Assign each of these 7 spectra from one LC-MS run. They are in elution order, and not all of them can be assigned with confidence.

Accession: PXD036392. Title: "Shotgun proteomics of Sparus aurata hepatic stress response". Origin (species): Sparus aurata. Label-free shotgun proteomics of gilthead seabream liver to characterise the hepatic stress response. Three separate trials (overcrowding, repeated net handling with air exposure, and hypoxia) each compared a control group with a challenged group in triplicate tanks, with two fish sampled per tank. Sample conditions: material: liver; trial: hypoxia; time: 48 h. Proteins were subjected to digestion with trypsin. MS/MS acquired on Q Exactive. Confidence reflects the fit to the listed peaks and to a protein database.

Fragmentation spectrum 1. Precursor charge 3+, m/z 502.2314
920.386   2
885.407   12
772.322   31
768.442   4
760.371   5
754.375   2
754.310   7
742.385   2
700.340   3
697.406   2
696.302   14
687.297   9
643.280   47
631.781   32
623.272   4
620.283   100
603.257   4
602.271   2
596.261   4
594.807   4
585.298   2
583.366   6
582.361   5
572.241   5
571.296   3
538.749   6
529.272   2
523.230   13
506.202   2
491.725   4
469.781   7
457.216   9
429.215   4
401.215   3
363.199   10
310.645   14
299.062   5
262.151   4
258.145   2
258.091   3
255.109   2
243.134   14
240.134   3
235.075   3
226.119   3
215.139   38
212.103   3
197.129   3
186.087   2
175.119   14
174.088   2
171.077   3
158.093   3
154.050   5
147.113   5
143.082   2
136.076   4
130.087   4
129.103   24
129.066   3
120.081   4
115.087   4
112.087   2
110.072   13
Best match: LEADRNADPC(cam)TSR (99%)
Molecular formula: C58H97N21O24S
Calculated mass: 1503.6736 Da
Identified fragments: 112.087: imm(R-NH3), 158.093: y1-NH3, 175.119: y1, 186.087: int(NA), 215.139: a2, 243.134: b2, 258.091: int(PC(cam)), 262.151: y2, 310.645: y5 2+, 363.199: y3, 457.216: int(ADRN), 506.202: y4-NH3, 523.230: y4, 538.749: y9 2+, 585.298: b5, 596.261: y10 2+, 602.271: y5-H2O, 603.257: y5-NH3, 620.283: y5, 623.272: y11-NH3 2+, 631.781: y11 2+, 687.297: y12-H2O 2+, 696.302: y12 2+, 885.407: b8, 920.386: y8

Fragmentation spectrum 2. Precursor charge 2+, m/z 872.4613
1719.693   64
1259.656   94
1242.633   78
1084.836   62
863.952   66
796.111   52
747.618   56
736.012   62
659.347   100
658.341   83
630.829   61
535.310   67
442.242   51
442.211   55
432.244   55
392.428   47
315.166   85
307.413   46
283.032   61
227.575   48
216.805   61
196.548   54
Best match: VNTVAPGPVSGTEGFRR (60%); alternatively something unlisted (40%)
Identified fragments: 315.166: b3, 535.310: y4, 863.952: precursor-NH3 2+, 1242.633: y12-NH3, 1259.656: y12

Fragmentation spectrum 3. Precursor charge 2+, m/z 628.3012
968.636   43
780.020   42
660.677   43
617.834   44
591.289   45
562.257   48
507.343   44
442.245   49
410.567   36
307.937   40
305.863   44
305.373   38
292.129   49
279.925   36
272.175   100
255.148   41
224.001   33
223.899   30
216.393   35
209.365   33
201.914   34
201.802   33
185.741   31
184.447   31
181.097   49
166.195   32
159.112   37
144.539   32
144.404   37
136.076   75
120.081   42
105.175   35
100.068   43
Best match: IFSENETYPR (60%); alternatively something unlisted (40%)
Identified fragments: 120.081: imm(F), 136.076: imm(Y), 255.148: y2-NH3, 272.175: y2, 591.289: b5

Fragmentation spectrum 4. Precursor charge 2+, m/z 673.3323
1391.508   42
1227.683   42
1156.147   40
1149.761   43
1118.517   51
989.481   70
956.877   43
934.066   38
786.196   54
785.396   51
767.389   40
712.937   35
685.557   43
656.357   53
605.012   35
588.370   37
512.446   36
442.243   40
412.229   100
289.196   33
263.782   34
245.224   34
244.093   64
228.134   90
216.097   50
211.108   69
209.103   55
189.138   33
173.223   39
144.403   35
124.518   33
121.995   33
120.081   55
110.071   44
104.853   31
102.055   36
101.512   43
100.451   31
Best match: INEGFELMHAGK (90%)
Molecular formula: C59H92N16O18S
Calculated mass: 1344.6496 Da
Identified fragments: 102.055: imm(E), 110.071: imm(H), 120.081: imm(F), 211.108: b2-NH3, 228.134: b2, 412.229: y4, 656.357: y6, 767.389: y7-H2O, 785.396: y7, 989.481: y9, 1118.517: y10

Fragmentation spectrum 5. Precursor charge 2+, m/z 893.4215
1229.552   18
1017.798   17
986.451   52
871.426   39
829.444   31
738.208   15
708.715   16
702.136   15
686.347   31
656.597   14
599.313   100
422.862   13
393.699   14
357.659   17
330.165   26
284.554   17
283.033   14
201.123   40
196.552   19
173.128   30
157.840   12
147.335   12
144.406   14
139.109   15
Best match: SLELNGWDGQSPPTER (90%)
Molecular formula: C76H116N22O28
Calculated mass: 1784.8329 Da
Identified fragments: 173.128: a2, 201.123: b2, 330.165: b3, 599.313: y5, 686.347: y6, 871.426: y8, 986.451: y9, 1229.552: y11

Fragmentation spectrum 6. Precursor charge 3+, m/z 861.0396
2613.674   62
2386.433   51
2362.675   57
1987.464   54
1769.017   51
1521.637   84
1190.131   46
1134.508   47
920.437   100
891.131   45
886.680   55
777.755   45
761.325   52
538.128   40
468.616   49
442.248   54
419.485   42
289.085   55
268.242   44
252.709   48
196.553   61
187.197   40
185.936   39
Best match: (ac)-MDTTQAQLEPEDEMSSQQEVSR (60%); alternatively something unlisted (40%)
Identified fragments: 289.085: b2, 761.325: y13 2+, 920.437: y8, 1521.637: y13

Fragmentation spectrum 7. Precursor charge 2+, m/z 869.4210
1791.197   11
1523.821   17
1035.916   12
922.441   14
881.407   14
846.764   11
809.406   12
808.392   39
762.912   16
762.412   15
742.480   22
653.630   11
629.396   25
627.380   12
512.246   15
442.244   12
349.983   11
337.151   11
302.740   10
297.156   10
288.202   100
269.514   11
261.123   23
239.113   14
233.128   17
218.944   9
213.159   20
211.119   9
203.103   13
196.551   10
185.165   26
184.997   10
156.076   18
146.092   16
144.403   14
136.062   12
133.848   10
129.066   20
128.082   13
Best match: QQPYLWNPAQIQDH (90%)
Molecular formula: C79H112N22O23
Calculated mass: 1736.8271 Da
Identified fragments: 156.076: y1, 239.113: b2-H2O, 337.151: b3-NH3, 512.246: y4, 808.392: y7, 922.441: y8
Likely also present: IVTGGSDNHLILLDLR, charge 2, m/z 868.49; its peaks: 213.159: b2, 288.202: y2, 629.396: y5, 742.480: y6, 881.407: b9, 1523.821: y14